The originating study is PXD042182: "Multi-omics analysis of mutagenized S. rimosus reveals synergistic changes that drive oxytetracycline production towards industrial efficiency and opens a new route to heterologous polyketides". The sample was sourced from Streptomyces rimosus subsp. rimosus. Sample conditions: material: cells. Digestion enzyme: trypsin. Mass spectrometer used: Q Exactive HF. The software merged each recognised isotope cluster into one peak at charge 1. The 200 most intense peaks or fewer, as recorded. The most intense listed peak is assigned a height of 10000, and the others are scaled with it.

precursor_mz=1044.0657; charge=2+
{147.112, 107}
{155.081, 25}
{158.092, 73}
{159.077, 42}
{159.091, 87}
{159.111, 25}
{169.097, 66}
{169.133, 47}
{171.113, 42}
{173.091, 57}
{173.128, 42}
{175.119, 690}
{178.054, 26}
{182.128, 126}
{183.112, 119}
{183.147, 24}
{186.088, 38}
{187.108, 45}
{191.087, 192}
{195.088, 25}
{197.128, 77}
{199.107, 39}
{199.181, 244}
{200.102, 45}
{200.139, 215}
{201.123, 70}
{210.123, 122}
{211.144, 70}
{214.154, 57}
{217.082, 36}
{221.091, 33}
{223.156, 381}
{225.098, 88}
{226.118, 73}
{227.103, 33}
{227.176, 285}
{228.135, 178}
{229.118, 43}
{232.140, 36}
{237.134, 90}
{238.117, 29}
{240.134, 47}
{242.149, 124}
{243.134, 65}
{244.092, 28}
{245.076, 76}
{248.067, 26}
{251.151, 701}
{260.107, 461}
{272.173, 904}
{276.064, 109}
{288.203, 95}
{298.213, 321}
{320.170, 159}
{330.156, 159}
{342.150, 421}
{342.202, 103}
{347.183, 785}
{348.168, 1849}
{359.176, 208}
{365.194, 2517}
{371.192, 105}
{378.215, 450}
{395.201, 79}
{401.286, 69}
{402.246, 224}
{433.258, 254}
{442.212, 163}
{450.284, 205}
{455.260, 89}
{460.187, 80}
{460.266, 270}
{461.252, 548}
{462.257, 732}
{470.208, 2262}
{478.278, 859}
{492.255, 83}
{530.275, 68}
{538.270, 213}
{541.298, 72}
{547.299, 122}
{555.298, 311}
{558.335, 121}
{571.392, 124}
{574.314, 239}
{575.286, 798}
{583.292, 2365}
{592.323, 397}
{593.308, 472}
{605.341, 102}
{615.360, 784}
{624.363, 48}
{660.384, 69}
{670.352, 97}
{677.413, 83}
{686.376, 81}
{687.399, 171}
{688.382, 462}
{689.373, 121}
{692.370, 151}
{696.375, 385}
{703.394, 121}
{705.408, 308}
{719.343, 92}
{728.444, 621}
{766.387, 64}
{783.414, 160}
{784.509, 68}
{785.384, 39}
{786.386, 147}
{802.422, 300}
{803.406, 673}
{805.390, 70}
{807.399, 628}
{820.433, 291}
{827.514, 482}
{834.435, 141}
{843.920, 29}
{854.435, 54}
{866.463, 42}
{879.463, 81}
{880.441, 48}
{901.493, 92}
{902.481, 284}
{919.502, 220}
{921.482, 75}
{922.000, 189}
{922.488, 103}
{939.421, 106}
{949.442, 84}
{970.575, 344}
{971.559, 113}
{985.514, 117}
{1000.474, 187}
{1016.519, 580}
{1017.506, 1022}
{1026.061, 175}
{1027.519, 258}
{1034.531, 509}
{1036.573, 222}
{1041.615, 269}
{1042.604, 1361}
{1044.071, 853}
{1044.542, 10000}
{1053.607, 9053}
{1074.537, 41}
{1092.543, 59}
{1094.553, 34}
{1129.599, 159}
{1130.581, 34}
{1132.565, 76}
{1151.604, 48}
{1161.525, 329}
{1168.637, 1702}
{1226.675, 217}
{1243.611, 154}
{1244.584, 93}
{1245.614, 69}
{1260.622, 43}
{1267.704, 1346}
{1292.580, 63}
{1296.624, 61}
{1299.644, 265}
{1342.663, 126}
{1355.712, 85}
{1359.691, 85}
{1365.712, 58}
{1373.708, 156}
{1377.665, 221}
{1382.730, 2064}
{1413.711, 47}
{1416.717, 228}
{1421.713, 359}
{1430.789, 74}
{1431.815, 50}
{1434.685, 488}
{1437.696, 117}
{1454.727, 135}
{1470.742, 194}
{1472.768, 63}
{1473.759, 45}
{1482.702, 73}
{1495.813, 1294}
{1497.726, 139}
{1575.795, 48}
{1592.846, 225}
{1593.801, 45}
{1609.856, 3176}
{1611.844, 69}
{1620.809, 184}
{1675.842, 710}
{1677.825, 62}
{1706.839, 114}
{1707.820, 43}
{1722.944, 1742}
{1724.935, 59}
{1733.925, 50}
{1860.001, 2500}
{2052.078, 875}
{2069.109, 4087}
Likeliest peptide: QVHLNLDVDPEVLGGVQVR (confidence 99%)
Modified residues: none; Molecular formula: C91H151N27O29; Share of listed intensity explained: 51%; Protein's organism: Streptomyces rimosus; Neutral mass: 2086.117 Da
Annotated peaks: 175.119 [y(1)], 402.246 [y(3)], 558.335 [y(5)], 615.360 [y(6)], 728.444 [y(7)], 827.514 [y(8)], 1053.607 [y(10)], 1168.637 [y(11)], 1267.704 [y(12)], 1382.730 [y(13)], 1495.813 [y(14)], 1609.856 [y(15)], 1722.944 [y(16)], 1860.001 [y(17)], 228.135 [b(2)], 365.194 [b(3)], 478.278 [b(4)], 592.323 [b(5)], 705.408 [b(6)], 820.433 [b(7)], 919.502 [b(8)], 1034.531 [b(9)], 1260.622 [b(11)], 1359.691 [b(12)], 1472.768 [b(13)], 158.092 [y(1)-NH3], 1036.573 [y(10)-NH3], 1151.604 [y(11)-NH3], 1365.712 [y(13)-NH3], 1592.846 [y(15)-NH3], 922.000 [y(17)-NH3(2+)], 210.123 [b(2)-H2O], 347.183 [b(3)-H2O], 348.168 [b(3)-NH3], 460.266 [b(4)-H2O], 461.252 [b(4)-NH3], 574.314 [b(5)-H2O], 687.399 [b(6)-H2O], 688.382 [b(6)-NH3], 802.422 [b(7)-H2O], 803.406 [b(7)-NH3], 901.493 [b(8)-H2O], 902.481 [b(8)-NH3], 1016.519 [b(9)-H2O], 1017.506 [b(9)-NH3], 1342.663 [b(12)-NH3], 200.139 [a(2)], 450.284 [a(4)], 677.413 [a(6)], 1044.071 [prec(2+)], 171.113 [int. LG], 199.107 [int. PE-CO], 201.123 [int. LD-CO], 223.156 [int. HL-CO], 227.103 [int. PE], 229.118 [int. LD], 237.134 [int. VH], 251.151 [int. HL], 342.202 [int. EVL], 1473.759 [b(13)+i]